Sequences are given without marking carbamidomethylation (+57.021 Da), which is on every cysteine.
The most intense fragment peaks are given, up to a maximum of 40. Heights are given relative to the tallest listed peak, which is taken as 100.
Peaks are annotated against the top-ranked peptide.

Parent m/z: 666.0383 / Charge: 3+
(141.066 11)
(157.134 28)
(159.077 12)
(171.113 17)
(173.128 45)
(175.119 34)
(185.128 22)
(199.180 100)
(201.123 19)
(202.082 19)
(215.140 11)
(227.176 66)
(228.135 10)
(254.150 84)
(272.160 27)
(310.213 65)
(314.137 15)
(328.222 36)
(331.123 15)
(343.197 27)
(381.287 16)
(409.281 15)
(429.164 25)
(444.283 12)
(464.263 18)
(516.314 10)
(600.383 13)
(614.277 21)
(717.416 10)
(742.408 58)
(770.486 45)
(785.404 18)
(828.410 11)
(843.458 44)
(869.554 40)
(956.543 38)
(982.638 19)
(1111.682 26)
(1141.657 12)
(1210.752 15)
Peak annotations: 175.119 (y1 +R), 516.314 (y4 +LID), 742.408 (y6 +PE), 843.458 (y7 +T), 956.543 (y8 +L), 1141.657 (y10 +GK), 785.404 (y14^2), 227.176 (b2 +LL), 328.222 (b3 +T), 310.213 (b3-H2O), 409.281 (b4-H2O), 199.180 (a2), 173.128 (int TV-CO), 201.123 (int TV), 215.140 (int LT), 314.137 (int PTD), 429.164 (int PTDD), 614.277 (int PTDDGK)
Best candidate: LLTVPTDDGKLTPELIDR (almost certain)
Modified residues: none; Molecular formula: C88H150N22O30; Calculated mass: 1995.0888 Da; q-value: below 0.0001; Order taken from the database: P5-D8, G9-K10, P13-E14, L15-D17
Likely interfering peptide: GTLAINSEVEIVGLRPTVK (3+, m/z 666.05): 159.077 (b2), 272.160 (b3), 343.197 (b4), 444.283 (y4), 600.383 (y5), 770.486 (y7), 869.554 (y8), 982.638 (y9), 1111.682 (y10), 1210.752 (y11)

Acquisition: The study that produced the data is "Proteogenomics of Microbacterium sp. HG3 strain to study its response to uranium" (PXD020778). Organism of origin: Microbacterium sp. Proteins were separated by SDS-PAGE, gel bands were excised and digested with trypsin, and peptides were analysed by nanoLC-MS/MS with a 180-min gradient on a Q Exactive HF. Conditions of this sample: strain: HG3. The peptides result from digestion with trypsin. Note that the instrument was Q Exactive HF.